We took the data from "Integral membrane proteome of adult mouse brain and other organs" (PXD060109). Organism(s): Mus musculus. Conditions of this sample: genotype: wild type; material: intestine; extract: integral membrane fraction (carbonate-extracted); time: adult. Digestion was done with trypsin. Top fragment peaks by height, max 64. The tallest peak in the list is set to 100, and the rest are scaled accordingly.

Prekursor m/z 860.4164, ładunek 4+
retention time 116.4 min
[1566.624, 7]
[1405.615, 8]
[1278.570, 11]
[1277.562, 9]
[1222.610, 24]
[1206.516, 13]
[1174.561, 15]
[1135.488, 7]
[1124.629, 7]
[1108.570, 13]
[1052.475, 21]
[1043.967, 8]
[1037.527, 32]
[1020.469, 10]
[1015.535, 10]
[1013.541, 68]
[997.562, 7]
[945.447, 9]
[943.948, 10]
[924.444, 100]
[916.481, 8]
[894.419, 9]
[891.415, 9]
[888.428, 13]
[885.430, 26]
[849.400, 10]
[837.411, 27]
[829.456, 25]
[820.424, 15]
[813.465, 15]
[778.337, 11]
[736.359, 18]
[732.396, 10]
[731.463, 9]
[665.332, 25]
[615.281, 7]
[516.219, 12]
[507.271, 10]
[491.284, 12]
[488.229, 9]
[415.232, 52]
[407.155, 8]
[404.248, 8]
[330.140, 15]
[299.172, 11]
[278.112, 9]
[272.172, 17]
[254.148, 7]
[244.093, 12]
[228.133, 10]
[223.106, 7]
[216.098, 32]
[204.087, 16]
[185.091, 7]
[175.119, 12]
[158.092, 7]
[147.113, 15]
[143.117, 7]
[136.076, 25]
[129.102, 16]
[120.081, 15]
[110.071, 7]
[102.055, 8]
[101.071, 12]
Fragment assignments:
- y1 +K, 147.113
- y4 +SGL, 404.248
- y5 +S, 491.284
- y6 +C[Propionamide], 665.332
- y7 +A, 736.359
- y8 +T, 837.411
- y9 +S, 924.444
- y10 +I, 1037.527
- y11 +A, 1108.570
- y12 +N, 1222.610
- b2 +TN, 216.098
- b3 +N, 330.140
- b4 +W, 516.219
- b5 +V, 615.281
- b7 +NR, 885.430
- b14++, 849.400
- b17++ +YNE, 1052.475
- y1-H2O, 129.102
- b17-NH3++, 1043.967
- internal IN, 228.133
- internal NE, 244.093
- internal YN, 278.112
- internal INA, 299.172
- internal YNE, 407.155
- imm(Q), 101.071
- imm(E), 102.055
- imm(Y), 136.076
Suggested sequence: TNNWVNRPPTLM[Oxidation]EQYNEINAISTAC[Propionamide]SSGLK - 70%; or TNNWVNRP[Oxidation]PTLMEQYNEINAISTAC[Propionamide]SSGLK - 10%; or TNNWVNRPP[Oxidation]TLMEQYNEINAISTAC[Propionamide]SSGLK - 10%
These differ only in where the modification sits.
Species: Mus musculus | Observed mass: 3437.636 Da